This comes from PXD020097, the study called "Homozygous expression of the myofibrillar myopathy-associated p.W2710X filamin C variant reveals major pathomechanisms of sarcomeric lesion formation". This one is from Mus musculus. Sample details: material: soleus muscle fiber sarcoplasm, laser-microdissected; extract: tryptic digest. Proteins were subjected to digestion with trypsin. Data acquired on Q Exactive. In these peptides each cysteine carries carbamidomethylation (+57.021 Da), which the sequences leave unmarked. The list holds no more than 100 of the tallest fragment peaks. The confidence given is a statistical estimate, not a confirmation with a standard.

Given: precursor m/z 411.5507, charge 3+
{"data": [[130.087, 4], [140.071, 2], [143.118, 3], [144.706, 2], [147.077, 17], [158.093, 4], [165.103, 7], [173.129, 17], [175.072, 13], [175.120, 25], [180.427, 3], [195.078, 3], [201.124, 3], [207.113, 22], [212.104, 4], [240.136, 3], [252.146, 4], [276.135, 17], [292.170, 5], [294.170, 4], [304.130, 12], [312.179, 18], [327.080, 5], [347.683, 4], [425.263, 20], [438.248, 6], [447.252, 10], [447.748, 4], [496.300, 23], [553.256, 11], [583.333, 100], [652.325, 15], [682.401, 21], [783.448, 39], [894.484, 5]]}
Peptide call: SSFQTVSALHR - 99%
Molecular formula: C53H85N17O17; Calculated monoisotopic mass: 1231.6309 Da; Intensity explained: 79%; Precursor neutral mass: 1231.630 Da; Cleavage: one end was not made by the enzyme
Ion assignments: 175.12 is y1, 312.18 is y2, 425.26 is y3, 496.30 is y4, 583.33 is y5, 292.17 is y5(2+), 682.40 is y6, 783.45 is y7, 175.07 is b2, 158.09 is y1-NH3, 294.17 is y2-H2O, 894.48 is y8-NH3, 447.25 is y8-H2O(2+), 447.75 is y8-NH3(2+), 304.13 is b3-H2O, 147.08 is a2, 173.13 is int TV-CO, 201.12 is int TV, 276.14 is int FQ